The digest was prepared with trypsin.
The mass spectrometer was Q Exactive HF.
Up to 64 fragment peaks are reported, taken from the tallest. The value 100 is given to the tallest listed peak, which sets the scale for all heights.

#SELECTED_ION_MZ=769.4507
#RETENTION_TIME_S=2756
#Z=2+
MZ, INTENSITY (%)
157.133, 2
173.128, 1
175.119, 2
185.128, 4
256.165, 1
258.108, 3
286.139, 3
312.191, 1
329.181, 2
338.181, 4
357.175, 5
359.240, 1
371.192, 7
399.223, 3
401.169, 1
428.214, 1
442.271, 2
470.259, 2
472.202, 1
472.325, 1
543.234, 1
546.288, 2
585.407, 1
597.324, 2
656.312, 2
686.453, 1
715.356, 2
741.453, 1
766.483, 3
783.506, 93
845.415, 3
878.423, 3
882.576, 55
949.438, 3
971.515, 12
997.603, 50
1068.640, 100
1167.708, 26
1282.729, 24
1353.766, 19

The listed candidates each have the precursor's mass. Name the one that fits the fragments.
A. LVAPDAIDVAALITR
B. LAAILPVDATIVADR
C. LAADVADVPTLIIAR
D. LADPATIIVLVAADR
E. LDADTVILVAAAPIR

LAADVADVPTLIIAR, candidate C.

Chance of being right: 99%
Fragment ions: 1068.640 -> y10, 783.506 -> y7, 882.576 -> y8, 997.603 -> y9, 1167.708 -> y11, 1282.729 -> y12, 1353.766 -> y13, 371.192 -> b4, 357.175 -> internal AADV, 185.128 -> b2, 286.139 -> internal ADV, 258.108 -> internal AAD, 766.483 -> y7-NH3, 470.259 -> b5, 175.119 -> y1, 157.133 -> a2, 585.407 -> y5, 686.453 -> y6, 312.191 -> internal PTL, 256.165 -> b3, 401.169 -> internal DVAD, 359.240 -> y3, 472.325 -> y4